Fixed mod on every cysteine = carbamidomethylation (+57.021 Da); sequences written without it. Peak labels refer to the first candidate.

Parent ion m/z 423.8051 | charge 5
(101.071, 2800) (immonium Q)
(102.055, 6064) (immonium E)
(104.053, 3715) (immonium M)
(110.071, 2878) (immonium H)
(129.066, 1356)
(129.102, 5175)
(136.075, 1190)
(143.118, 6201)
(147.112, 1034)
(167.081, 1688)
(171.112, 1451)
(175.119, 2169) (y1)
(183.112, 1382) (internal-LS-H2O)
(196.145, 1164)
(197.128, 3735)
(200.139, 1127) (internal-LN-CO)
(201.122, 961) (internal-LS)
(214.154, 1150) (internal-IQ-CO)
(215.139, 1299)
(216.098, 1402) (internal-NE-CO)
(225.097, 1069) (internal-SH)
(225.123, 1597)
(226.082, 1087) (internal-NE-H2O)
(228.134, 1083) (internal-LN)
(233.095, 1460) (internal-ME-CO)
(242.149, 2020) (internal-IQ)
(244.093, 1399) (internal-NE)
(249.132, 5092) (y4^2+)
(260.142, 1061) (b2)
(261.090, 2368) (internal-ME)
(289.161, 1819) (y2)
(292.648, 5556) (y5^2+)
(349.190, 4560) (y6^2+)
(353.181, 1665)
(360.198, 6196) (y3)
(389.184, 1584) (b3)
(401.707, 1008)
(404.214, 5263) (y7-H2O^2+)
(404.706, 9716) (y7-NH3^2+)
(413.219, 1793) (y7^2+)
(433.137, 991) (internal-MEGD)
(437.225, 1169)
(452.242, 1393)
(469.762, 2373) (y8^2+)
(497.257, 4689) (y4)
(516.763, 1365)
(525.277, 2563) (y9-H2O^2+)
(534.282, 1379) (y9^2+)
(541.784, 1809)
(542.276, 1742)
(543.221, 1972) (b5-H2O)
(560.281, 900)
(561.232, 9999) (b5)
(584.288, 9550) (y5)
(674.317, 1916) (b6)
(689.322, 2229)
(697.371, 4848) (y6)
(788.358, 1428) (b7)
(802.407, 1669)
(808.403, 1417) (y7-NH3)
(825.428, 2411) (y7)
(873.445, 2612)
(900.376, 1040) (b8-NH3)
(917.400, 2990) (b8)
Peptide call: KMEGDLNEMEIQLSHANR
Certainty: 99%
Mods: none
Molecular formula: C86H143N27O31S2
Monoisotopic mass: 2113.9885 Da
Precursor error: +0.3 ppm
Backbone bonds with an ion: 15 of 17
Order not fixed by the main ion series: K1-M2, G4-D5

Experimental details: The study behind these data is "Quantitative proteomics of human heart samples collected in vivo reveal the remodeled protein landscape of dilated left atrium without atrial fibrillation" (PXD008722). The sample derives from Homo sapiens. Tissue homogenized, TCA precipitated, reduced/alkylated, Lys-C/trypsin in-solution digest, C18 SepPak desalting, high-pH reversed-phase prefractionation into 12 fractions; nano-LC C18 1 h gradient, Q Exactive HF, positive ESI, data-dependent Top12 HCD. Experimental condition: material: right atrium biopsy; clinical group: mitral valve regurgitation; fraction: 3. Proteins were subjected to digestion with trypsin. Fragmentation = HCD.